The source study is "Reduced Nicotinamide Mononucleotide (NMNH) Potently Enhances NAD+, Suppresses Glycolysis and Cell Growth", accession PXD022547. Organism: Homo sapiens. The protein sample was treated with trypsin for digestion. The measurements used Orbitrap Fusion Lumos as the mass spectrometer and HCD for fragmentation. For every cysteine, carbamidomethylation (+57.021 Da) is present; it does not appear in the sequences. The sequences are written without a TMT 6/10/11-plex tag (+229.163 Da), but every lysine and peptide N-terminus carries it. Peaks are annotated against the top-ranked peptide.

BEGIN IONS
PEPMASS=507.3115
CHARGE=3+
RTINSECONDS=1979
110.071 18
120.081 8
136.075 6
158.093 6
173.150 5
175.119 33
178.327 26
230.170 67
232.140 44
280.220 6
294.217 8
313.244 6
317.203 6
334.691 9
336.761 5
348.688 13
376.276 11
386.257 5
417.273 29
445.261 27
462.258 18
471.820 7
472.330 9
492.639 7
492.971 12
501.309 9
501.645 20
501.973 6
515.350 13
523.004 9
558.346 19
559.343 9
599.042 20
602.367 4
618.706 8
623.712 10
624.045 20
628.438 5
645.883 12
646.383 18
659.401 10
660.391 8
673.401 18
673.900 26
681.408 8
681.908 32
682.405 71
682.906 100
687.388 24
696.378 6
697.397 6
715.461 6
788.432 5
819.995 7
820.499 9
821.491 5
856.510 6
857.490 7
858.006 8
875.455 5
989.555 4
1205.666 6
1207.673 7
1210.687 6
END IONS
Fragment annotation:
| m/z | ion |
|---|---|
| 175.119 | y1 |
| 417.273 | y5++ |
| 602.367 | y8++ |
| 317.203 | b1 |
| 445.261 | b2 |
| 558.346 | b3 |
| 687.388 | b4 |
| 788.432 | b5 |
| 673.401 | b8++ |
| 158.093 | y1-NH3 |
| 515.350 | y2-NH3 |
| 628.438 | y3-NH3 |
| 715.461 | y4-NH3 |
| 501.309 | prec-H2O+++ |
| 230.170 | whole tag |
| 673.900 | b8++ isotope |
Best candidate: SQLETSLKR, near certain, 99%
Modified residues: only the fixed ones
Molecular formula: C60[13C]8H120N16[15N]2O20
Error: -0.6 ppm
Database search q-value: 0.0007
Observed mass: 1518.913 Da
Residues the ladder does not order: S6-K8